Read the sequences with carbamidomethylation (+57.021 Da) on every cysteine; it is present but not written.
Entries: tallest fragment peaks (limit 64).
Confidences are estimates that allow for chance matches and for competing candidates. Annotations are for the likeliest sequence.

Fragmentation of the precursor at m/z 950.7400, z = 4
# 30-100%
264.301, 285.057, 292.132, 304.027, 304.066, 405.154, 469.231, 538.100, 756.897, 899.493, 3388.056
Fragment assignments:
756.90,y13^2
899.49,y16^2 +ATL
292.13,b3 +AYG
469.23,int. PEEI
Best hit: AYGLTTPEEIVAPSLM[Oxidation]AQNATLPFAHIDM[Oxidation]LGRLLN
Estimated probability: 0.60
Precursor neutral mass: 3798.931 Da

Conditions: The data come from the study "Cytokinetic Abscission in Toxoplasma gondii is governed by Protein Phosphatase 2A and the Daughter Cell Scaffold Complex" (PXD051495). The sample was obtained from Toxoplasma gondii. Parasite lysates immunoprecipitated with anti-Ty or anti-myc on protein A beads; iST kit (IP) or urea/trypsin in-solution digestion (input); nanoLC C18 90 min gradient, Q Exactive HF, data-dependent HCD. Protease for the digest: trypsin. The instrument was Q Exactive HF.